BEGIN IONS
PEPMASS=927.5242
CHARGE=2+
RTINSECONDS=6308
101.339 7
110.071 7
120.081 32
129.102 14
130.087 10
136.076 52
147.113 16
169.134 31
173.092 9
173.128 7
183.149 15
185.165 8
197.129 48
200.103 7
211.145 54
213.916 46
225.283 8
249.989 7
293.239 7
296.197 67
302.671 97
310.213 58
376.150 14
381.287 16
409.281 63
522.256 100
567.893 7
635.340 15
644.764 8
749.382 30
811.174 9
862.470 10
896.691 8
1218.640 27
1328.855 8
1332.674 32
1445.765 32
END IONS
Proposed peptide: IPVVLNGGEIINLPYDK [0.99]
Modifications: none; Monoisotopic mass: 1853.0299 Da; Intensity explained: 71%; Bonds covered: 10 of 16; Precursor neutral mass: 1853.034 Da; Order not fixed by the main ion series: I1-P2, G7-I10, P14-D16
Ions assigned: 147.113 -> y1 +K, 522.256 -> y4 +PYD, 635.340 -> y5 +L, 749.382 -> y6 +N, 862.470 -> y7 +I, 1218.640 -> y11, 1332.674 -> y12 +N, 1445.765 -> y13 +L, 211.145 -> b2 +IP, 310.213 -> b3 +V, 409.281 -> b4 +V, 129.102 -> y1-H2O, 130.087 -> y1-NH3, 183.149 -> a2, 381.287 -> a4, 169.134 -> internal-PV-CO, 197.129 -> internal-PV, 296.197 -> internal-PVV, 376.150 -> internal-PYD, 136.076 -> immonium Y

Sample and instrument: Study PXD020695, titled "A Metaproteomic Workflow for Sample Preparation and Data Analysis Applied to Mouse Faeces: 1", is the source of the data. Sample conditions: organism: mouse gut metagenome; material: faeces. The protease here was trypsin. The peptide ions were fragmented by HCD; the mass spectrometer was Q Exactive HF.